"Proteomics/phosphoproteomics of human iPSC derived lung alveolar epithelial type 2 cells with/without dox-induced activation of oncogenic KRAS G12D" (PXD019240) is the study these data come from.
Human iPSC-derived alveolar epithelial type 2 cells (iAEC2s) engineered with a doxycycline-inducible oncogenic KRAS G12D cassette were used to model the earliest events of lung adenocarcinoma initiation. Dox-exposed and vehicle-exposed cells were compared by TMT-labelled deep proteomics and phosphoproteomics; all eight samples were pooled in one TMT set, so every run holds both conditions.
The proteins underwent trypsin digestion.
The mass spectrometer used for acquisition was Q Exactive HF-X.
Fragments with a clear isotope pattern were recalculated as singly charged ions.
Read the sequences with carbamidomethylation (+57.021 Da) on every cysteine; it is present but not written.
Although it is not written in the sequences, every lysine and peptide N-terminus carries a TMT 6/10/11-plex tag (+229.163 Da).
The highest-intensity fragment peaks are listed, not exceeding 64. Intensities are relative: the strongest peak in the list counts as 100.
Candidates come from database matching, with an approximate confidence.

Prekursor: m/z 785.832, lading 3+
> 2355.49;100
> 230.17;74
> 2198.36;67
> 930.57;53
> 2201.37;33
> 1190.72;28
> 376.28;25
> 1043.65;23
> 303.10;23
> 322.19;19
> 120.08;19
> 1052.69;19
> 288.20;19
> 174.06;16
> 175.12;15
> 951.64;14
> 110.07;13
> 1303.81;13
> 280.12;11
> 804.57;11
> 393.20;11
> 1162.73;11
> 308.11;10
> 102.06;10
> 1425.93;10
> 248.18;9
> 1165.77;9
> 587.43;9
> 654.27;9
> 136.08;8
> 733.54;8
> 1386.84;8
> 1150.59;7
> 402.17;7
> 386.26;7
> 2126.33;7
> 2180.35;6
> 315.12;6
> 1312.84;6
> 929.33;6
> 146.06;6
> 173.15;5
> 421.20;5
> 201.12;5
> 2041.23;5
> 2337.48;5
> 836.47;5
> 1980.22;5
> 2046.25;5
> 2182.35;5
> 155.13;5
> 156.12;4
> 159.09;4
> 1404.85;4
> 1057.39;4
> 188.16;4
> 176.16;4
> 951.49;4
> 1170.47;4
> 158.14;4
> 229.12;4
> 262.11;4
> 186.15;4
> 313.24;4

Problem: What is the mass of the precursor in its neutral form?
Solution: Multiplying (m/z − 1.00728) by 3 gives a neutral mass of 2354.474 Da.

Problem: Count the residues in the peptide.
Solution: The peptide is 12 residues long.

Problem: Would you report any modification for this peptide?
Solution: None to report.

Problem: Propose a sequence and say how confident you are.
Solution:
#1 KVEDLFLTFAKK: 99%

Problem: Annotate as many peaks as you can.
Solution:
imm E: 102.06
imm F: 120.08
tag ion: 230.17
y1: 376.28
b1: 587.43
y2: 733.54
y3: 804.57
b4: 930.57
y4: 951.64
b5: 1043.65
y5: 1052.69
a6: 1162.73
y6: 1165.77
b6: 1190.72
b7: 1303.81
y7: 1312.84
b8-H2O: 1386.84
b8: 1404.85
y8: 1425.93
b11: 1980.22
prec: 2355.49

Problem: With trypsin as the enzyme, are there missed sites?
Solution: 2; cleavage was missed after K1 and K11.

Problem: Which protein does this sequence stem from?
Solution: Spectrin alpha chain, non-erythrocytic 1 (SPTAN1, Q13813), residues 2088 to 2099.